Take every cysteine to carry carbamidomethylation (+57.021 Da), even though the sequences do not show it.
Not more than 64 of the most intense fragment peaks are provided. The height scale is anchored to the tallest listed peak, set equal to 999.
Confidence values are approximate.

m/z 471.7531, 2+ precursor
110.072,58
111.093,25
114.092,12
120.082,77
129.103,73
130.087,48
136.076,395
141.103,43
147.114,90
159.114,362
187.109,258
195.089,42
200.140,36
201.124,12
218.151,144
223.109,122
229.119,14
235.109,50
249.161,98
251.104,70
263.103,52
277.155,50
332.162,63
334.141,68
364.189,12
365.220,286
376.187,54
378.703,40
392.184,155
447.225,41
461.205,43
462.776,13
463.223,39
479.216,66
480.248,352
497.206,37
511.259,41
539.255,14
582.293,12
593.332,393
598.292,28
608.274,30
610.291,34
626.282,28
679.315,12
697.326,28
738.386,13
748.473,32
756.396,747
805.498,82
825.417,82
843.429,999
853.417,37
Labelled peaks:
147.114 → y1
218.151 → y2
365.220 → y3
480.248 → y4
593.332 → y5
756.396 → y6
378.703 → y6 2+
843.429 → y7
187.109 → b2
129.103 → y1-H2O
130.087 → y1-NH3
200.140 → y2-H2O
201.124 → y2-NH3
463.223 → y4-NH3
738.386 → y6-H2O
825.417 → y7-H2O
332.162 → b3-H2O
159.114 → a2
223.109 → internal SY-CO
229.119 → internal LD
235.109 → internal DF-CO
249.161 → internal YL-CO
251.104 → internal SY
263.103 → internal DF
277.155 → internal YL
334.141 → internal DFA
364.189 → internal SYL
376.187 → internal LDF
392.184 → internal YLD
447.225 → internal LDFA
479.216 → internal SYLD
539.255 → internal YLDF
120.082 → Imm-F
136.076 → Imm-Y
Interpretation: VSYLDFAK
Conf.: 0.99
Mods: none
Share of listed intensity explained: 89%
Bond coverage: 7 of 7
Protein match: Heparan sulfate 2-O-sulfotransferase 1 (HS2ST1, Q7LGA3)
Taxon: Homo sapiens
Measured neutral mass: 941.492 Da
Order not fixed by the main ion series: none

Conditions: Source species: Homo sapiens. For these spectra the fragmentation method was HCD.